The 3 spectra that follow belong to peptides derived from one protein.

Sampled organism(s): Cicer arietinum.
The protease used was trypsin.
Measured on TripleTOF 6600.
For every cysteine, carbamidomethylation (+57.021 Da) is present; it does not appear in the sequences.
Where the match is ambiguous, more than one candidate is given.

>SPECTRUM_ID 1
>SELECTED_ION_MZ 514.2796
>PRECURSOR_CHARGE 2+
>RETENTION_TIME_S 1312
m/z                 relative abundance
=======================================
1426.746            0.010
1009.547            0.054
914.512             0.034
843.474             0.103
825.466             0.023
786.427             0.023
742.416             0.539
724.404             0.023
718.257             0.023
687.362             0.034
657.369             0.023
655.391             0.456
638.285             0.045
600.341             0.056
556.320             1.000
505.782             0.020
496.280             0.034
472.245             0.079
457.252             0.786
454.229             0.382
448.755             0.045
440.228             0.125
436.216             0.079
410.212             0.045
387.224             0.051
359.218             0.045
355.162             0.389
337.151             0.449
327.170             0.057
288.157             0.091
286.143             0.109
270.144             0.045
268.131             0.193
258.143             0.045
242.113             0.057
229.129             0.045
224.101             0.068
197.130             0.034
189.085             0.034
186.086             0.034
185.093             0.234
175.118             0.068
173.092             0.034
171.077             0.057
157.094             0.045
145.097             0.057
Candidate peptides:
#1 (ac)-AATSVVPANR | 99%
Fragment annotation:
- 145.097: internal-AT-CO
- 157.094: a2
- 173.092: internal-AT
- 175.118: y1
- 185.093: b2
- 186.086: internal-AN
- 197.130: internal-VP
- 258.143: a3
- 268.131: b3-H2O
- 270.144: internal-TSV-H2O
- 286.143: b3
- 288.157: internal-TSV
- 355.162: b4-H2O
- 387.224: internal-TSVV
- 440.228: y4-NH3
- 448.755: y9-H2O^2+
- 454.229: b5-H2O
- 457.252: y4
- 472.245: b5
- 556.320: y5
- 655.391: y6
- 724.404: y7-H2O
- 742.416: y7
- 825.466: y8-H2O
- 843.474: y8
- 914.512: y9

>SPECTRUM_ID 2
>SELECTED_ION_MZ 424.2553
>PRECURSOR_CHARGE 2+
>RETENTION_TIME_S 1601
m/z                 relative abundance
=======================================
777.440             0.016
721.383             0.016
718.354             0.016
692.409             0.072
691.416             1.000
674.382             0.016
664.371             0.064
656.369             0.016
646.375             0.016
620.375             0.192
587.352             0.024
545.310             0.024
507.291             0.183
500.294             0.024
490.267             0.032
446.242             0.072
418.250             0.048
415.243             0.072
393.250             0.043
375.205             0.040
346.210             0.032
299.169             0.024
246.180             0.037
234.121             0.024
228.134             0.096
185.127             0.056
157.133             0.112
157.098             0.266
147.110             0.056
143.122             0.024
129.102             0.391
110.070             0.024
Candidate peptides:
#1 GVALNFVK | 99%
Fragment annotation:
- 129.102: a2
- 147.110: y1
- 157.098: b2
- 157.133: internal-AL-CO
- 185.127: internal-AL
- 228.134: b3
- 246.180: y2
- 299.169: internal-ALN
- 346.210: y6^2+
- 375.205: internal-LNF
- 393.250: y3
- 415.243: precursor-H2O^2+
- 446.242: internal-ALNF
- 490.267: y4-NH3
- 507.291: y4
- 620.375: y5
- 674.382: y6-NH3
- 691.416: y6

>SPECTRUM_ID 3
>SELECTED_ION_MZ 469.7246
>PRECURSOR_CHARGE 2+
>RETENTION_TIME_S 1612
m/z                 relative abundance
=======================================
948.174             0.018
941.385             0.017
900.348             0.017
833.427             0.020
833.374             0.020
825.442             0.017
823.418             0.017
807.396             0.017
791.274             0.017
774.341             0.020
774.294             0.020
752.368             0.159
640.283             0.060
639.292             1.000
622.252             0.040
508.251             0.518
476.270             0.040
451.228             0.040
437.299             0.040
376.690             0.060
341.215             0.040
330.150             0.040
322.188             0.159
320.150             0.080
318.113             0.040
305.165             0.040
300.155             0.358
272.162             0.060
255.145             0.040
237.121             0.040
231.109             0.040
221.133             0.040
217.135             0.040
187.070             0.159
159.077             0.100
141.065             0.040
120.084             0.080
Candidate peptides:
#1 DAIMGEFR | 99%
Fragment annotation:
- 159.077: a2
- 187.070: b2
- 272.162: a3
- 300.155: b3
- 305.165: y2-NH3
- 318.113: internal-MGE
- 320.150: y5^2+
- 322.188: y2
- 376.690: y6^2+
- 451.228: y3
- 508.251: y4
- 639.292: y5
- 752.368: y6
- 823.418: y7

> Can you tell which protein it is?
RNA helicase (LOC101488233, A0A1S2XH23).

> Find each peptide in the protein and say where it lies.
AATSVVPANR (2-11), DAIMGEFR (312-319), GVALNFVK (370-377).

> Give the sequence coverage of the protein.
26 out of 406 residues (6%).